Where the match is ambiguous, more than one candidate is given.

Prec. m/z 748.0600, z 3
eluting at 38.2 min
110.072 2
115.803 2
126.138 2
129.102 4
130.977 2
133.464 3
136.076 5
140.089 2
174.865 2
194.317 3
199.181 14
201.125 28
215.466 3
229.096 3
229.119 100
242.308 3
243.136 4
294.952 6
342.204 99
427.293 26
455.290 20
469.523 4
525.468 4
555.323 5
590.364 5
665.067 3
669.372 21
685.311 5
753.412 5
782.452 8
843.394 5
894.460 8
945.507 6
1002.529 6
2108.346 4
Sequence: VELIPTKEN[Deamidated]NTGYINASHIK, 50%; alternatively VELIPTKENN[Deamidated]TGYINASHIK, 40%
The peaks do not settle the modification site.
Organism: Homo sapiens
Fragment annotation (best match): {"y5": 555.323, "y6": 669.372, "y7": 782.452, "y8": 945.507, "y9": 1002.529, "y16++": 894.460, "b2": 229.119, "b3": 342.204, "b4": 455.290, "y1-H2O": 129.102, "a2": 201.125, "a4": 427.293, "int(EL)": 243.136, "imm(H)": 110.072, "imm(Y)": 136.076}

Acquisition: The sample was obtained from Homo sapiens. Cleaved with trypsin. These are HCD spectra.